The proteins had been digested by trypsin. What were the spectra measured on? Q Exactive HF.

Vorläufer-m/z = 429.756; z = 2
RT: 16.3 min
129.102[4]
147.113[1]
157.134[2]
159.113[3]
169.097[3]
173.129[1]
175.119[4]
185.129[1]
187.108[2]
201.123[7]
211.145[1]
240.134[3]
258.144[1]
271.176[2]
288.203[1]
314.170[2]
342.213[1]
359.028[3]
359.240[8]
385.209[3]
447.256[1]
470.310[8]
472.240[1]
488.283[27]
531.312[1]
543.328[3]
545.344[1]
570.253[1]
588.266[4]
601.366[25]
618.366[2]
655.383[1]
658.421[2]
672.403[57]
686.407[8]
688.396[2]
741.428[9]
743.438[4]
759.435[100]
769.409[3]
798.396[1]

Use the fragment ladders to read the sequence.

The precursor has m/z 429.756 and charge 2+, which gives a neutral mass of 857.497 Da.

From the C-terminus, the y series, with water plus one proton (19.018) as its origin:
y1 175.119: +156.101 = R
y2 288.203: +113.084 = L/I
y3 359.240: +71.037 = A
y4 488.283: +129.043 = E
y5 601.366: +113.083 = L/I
y6 672.403: +71.037 = A
y7 759.435: +87.032 = S
Remaining mass between the last y ion and MH+: 99.07 = V

b ions: N-terminus first, starting mass one proton (1.007):
b2 187.108: +186.101 = possibly S + V (order not shown)
b3 258.144: +71.036 = A

Peptide: VSAIEAIR | calculated mass: 857.497 Da. Caveat: nothing in these steps tells L from I.

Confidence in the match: 99%
Fragment assignments:
175.119  y1
288.203  y2
359.240  y3
488.283  y4
601.366  y5
672.403  y6
759.435  y7
187.108  b2
258.144  b3
271.176  y2-NH3
342.213  y3-NH3
655.383  y6-NH3
741.428  y7-H2O
169.097  b2-H2O
240.134  b3-H2O
159.113  a2
157.134  internal AI-CO
185.129  internal AI
314.170  internal AIE
385.209  internal AIEA